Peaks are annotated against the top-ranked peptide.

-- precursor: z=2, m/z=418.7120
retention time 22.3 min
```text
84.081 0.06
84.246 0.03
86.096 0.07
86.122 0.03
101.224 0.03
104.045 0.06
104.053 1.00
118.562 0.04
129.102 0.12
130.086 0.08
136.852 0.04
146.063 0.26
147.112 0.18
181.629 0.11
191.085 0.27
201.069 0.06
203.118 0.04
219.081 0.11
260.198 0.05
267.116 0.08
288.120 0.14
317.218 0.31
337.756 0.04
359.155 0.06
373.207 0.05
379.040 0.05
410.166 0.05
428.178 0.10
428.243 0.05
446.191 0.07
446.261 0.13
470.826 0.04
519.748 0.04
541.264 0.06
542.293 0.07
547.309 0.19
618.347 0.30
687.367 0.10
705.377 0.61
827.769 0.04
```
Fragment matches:
147.11 y(1)
260.20 y(2)
317.22 y(3)
446.26 y(4)
547.31 y(5)
618.35 y(6)
705.38 y(7)
219.08 b(2)
129.10 y(1)-H2O
130.09 y(1)-NH3
687.37 y(7)-H2O
201.07 b(2)-H2O
191.09 a(2)
288.12 int TEG
359.16 int ATEG
84.08 immonium K-NH3
86.10 immonium L/I
104.05 immonium M
ID: MSATEGLK
Reliability: near certain, 99%
Formula: C34H61N9O13S; Calculated monoisotopic mass: 835.4110 Da; Precursor error: -1.8 ppm; Bond coverage: 7 of 7; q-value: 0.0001; Protein: ATP synthase subunit beta, chloroplastic (atpB, P19366); Measured neutral mass: 835.409 Da; Peptide ends: one end was not made by the enzyme

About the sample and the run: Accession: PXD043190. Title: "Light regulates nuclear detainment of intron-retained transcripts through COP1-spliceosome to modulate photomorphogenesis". The biological material was derived from Arabidopsis thaliana. Conditions of this sample: genotype: DCS3 overexpression (HA tag); treatment: immunoprecipitation bait DCS3 (HA tag). Proteolysis was carried out with trypsin. Instrument: Orbitrap Fusion (fragmentation by HCD).